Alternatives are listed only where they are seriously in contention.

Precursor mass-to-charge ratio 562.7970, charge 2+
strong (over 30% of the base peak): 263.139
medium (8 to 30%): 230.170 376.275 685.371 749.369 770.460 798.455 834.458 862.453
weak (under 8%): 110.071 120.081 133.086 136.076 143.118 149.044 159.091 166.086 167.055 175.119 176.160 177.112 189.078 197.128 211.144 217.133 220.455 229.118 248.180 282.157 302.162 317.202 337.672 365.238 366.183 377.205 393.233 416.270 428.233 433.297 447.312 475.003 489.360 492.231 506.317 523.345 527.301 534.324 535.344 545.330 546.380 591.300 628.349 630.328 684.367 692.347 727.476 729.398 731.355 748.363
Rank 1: [TMT6plex]-M[Oxidation]DVTGIPF
Certainty: very strong, 99%
Chemical formula: C48[13C]4H82N9[15N]O15S
Precursor error: +0.7 ppm
Backbone bonds with an ion: 7 of 7
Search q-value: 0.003
Precursor neutral mass: 1123.579 Da
Peptide ends: one end was not made by the enzyme
Ion assignments: 120.081 is F immonium; 166.086 is y1; 211.144 is int IP; 230.170 is intact tag; 263.139 is y2; 377.205 is b1; 428.233 is b2-CH4SO; 492.231 is b2; 527.301 is b3-CH4SO; 591.300 is b3; 628.349 is b4-CH4SO; 685.371 is b5-CH4SO; 692.347 is b4; 731.355 is b5-H2O; 749.369 is b5; 798.455 is b6-CH4SO; 834.458 is a6; 862.453 is b6

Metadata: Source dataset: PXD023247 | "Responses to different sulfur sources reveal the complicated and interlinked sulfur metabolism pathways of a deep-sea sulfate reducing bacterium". The biological source of the sample is Oceanidesulfovibrio marinus. Peptides were produced with trypsin as the protease. These are HCD spectra acquired on Q Exactive Plus.